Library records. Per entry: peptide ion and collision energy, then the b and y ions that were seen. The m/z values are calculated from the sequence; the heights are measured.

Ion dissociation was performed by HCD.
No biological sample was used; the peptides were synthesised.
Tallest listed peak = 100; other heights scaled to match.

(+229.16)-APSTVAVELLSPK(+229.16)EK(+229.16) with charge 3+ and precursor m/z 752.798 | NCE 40
301.207:100.0 b1
376.276:41.0 y1
398.260:4.0 b2
431.792:1.0 y3^2+
480.318:51.0 y4^2+
485.292:9.0 b3
505.318:22.0 y2
523.834:38.0 y5^2+
580.376:15.0 y6^2+
586.340:56.0 b4
636.918:14.0 y7^2+
685.408:55.0 b5
701.440:9.0 y8^2+
750.974:6.0 y9^2+
756.445:99.0 b6
786.492:9.0 y10^2+
836.026:3.0 y11^2+
855.514:32.0 b7
862.576:11.0 y3
876.537:3.0 b13^2+
886.550:2.0 y12^2+
930.066:1.0 y13^2+
941.059:2.0 b14^2+
959.629:92.0 y4
978.593:7.0 y14^2+
984.556:64.0 b8
1046.661:68.0 y5
1097.640:23.0 b9
1159.745:26.0 y6
1210.724:10.0 b10
1272.829:15.0 y7
1297.756:6.0 b11
1401.872:14.0 y8
1500.940:6.0 y9
1571.977:7.0 y10
1671.046:1.0 y11

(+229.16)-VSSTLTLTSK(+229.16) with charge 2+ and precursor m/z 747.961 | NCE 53
329.239:100.0 b1
376.276:30.0 y1
416.271:61.0 b2
463.308:23.0 y2
503.303:56.0 b3
564.355:14.0 y3
604.350:52.0 b4
677.440:6.0 y4
717.434:19.0 b5
778.487:3.0 y5
818.482:10.0 b6

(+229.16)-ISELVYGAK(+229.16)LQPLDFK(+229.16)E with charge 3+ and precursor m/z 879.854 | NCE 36
343.254:26.0 b1
430.286:8.0 b2
489.279:1.0 y6^2+
505.318:11.0 y2
559.329:19.0 b3
652.387:41.0 y3
672.413:21.0 b4
710.434:30.0 b9^2+
766.976:19.0 b10^2+
771.481:20.0 b5
788.479:5.0 y9^2+
823.998:3.0 y10^2+
831.006:36.0 b11^2+
852.508:7.0 y11^2+
879.532:22.0 b12^2+
880.498:100.0 y5
934.040:9.0 y12^2+
934.545:13.0 b6
936.074:2.0 b13^2+
977.551:35.0 y6
983.574:4.0 y13^2+
991.566:4.0 b7
993.587:15.0 b14^2+
1040.116:4.0 y14^2+
1062.603:3.0 b8
1067.122:1.0 b15^2+
1104.638:2.0 y15^2+
1105.609:5.0 y7
1148.154:8.0 y16^2+
1218.693:4.0 y8
1419.861:1.0 b9

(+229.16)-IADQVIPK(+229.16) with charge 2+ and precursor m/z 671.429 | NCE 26
343.254:26.0 b1
414.291:14.0 b2
473.328:100.0 y2
529.318:74.0 b3
586.413:22.0 y3
657.377:16.0 b4
685.481:11.0 y4
756.445:26.0 b5
813.540:48.0 y5
869.529:72.0 b6
928.567:8.0 y6
999.604:20.0 y7

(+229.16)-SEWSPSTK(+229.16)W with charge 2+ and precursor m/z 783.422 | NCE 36
317.202:24.0 b1
446.245:78.0 b2
562.355:24.0 y2
632.324:50.0 b3
663.403:17.0 y3
681.377:24.0 b8^2+
719.356:73.0 b4
750.435:9.0 y4
816.409:2.0 b5
847.488:100.0 y5
903.441:11.0 b6
934.520:45.0 y6
1004.489:10.0 b7
1120.599:21.0 y7
1249.641:9.0 y8

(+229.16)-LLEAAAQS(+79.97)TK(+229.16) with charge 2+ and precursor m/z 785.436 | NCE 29
343.254:41.0 b1
376.276:18.0 y1
456.338:25.0 b2
477.323:34.0 y2
585.381:35.0 b3
644.322:3.0 y3
656.418:25.0 b4
727.455:100.0 b5
798.492:22.0 b6
843.417:4.0 y5
914.455:2.0 y6
926.551:11.0 b7
985.492:4.0 y7
1227.618:3.0 y9

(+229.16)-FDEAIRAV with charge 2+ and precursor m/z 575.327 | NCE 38
118.086:8.0 y1
189.123:16.0 y2
345.224:9.0 y3
377.239:16.0 b1
458.309:5.0 y4
481.269:58.0 b6^2+
492.266:70.0 b2
516.787:11.0 b7^2+
529.346:33.0 y5
621.308:46.0 b3
658.388:65.0 y6
692.345:100.0 b4
773.415:22.0 y7
805.429:30.0 b5

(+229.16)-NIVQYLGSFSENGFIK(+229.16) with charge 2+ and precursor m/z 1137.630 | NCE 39
344.213:88.0 b1
376.276:100.0 y1
457.297:80.0 b2
489.360:41.0 y2
556.366:69.0 b3
636.428:11.0 y3
684.424:73.0 b4
693.450:22.0 y4
807.493:20.0 y5
847.488:43.0 b5
936.535:6.0 y6
960.572:15.0 b6
1017.593:8.0 b7
1023.567:12.0 y7
1104.625:4.0 b8
1314.689:9.0 y10

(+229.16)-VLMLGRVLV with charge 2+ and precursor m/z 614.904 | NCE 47
118.086:3.0 y1
231.170:24.0 y2
329.239:72.0 b1
330.239:7.0 y3
442.323:87.0 b2
450.289:27.0 b6^2+
450.789:10.0 y8^2+
486.340:5.0 y4
499.823:3.0 b7^2+
543.361:9.0 y5
573.363:100.0 b3
656.445:8.0 y6
686.447:28.0 b4
743.469:20.0 b5
787.486:10.0 y7
900.570:18.0 y8

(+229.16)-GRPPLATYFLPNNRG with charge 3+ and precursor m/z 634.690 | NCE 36
222.150:5.0 b2^2+
232.140:2.0 y2
279.143:15.0 y5^2+
346.183:4.0 y3
375.745:9.0 b5^2+
411.263:10.0 b6^2+
443.293:7.0 b2
460.226:8.0 y4
461.787:20.0 b7^2+
543.319:54.0 b8^2+
557.279:100.0 y5
616.853:88.0 b9^2+
670.363:29.0 y6
673.395:66.0 b10^2+
730.388:10.0 y13^2+
778.943:8.0 b12^2+
817.432:40.0 y7
821.519:6.0 b6
980.495:19.0 y8
1081.542:11.0 y9
1085.630:7.0 b8
1152.580:11.0 y10
1232.699:6.0 b9
1345.783:4.0 b10
1459.769:5.0 y13